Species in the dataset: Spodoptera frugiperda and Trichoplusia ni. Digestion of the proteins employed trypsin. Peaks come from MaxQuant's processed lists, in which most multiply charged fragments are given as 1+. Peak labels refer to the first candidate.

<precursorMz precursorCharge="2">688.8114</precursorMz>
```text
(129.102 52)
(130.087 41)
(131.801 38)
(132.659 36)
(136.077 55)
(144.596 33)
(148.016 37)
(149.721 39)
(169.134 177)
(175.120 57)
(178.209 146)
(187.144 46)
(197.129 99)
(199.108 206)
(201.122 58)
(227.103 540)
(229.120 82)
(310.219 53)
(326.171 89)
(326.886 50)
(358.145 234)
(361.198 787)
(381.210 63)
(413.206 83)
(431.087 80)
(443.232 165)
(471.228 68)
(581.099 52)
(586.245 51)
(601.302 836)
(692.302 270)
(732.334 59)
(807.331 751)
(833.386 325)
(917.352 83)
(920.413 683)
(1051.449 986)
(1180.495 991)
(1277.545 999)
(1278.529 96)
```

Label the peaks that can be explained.
169.13: a2
175.12: y1
197.13: b2
199.11: int(PE-CO)
201.12: int(LN(deam)-CO)
227.10: int(PE)
229.12: int(LN(deam))
326.17: b3
358.15: int(PEM)
361.20: y2
471.23: int(PEML)
692.30: y5
807.33: y6
920.41: y7
1051.45: y8
1180.50: y9
1277.55: y10

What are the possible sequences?
VPEMLN(deam)SEDWR [99%]

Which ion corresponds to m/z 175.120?
At m/z 175.120 the ion is y1, which denotes the last residue (R), charge 1+.

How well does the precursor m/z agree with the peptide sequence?
The mass error is +0.3 ppm, as the calculated m/z is 688.8112.

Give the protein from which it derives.
LOW QUALITY PROTEIN: importin-5-like (LOC113492859, A0A7E5VDK5, Trichoplusia ni), residues 373 to 383 (other genes whose proteins hold it: 1).

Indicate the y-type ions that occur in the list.
y1, y2, y5, y6, y7, y8, y9 and y10.